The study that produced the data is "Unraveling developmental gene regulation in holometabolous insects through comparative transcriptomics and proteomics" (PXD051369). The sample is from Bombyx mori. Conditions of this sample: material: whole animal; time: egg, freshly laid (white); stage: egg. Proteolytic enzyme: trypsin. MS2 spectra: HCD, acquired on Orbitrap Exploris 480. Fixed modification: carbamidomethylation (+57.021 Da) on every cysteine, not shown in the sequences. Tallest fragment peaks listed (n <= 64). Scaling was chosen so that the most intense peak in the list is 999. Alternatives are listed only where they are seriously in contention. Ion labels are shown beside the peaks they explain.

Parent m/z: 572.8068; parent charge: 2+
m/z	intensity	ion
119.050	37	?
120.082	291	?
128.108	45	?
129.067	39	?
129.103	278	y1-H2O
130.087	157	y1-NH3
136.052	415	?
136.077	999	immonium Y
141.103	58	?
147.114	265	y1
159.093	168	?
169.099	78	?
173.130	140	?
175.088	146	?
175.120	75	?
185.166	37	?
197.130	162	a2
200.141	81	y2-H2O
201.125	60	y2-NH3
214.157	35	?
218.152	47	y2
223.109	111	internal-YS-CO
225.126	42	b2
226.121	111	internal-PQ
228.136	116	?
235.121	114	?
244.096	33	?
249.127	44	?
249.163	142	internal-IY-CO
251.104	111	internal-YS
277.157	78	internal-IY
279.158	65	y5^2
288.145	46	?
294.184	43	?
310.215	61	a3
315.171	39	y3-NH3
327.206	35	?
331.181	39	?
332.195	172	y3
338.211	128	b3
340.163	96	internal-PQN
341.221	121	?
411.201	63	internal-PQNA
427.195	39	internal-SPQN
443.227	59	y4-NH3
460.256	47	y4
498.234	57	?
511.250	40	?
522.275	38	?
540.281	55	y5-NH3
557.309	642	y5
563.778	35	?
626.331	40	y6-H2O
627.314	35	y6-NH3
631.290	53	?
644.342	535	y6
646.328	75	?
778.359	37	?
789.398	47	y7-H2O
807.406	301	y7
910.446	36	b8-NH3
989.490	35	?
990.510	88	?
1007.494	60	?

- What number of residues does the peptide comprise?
  The peptide is 10 residues long.

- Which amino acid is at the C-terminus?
  Lysine, i.e. K.

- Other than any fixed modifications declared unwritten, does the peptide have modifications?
  Yes; cyclisation to pyroglutamate on the N-terminus.

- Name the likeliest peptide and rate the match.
  1. [Gln->pyro-Glu]-QIIYSPQNAK (99%)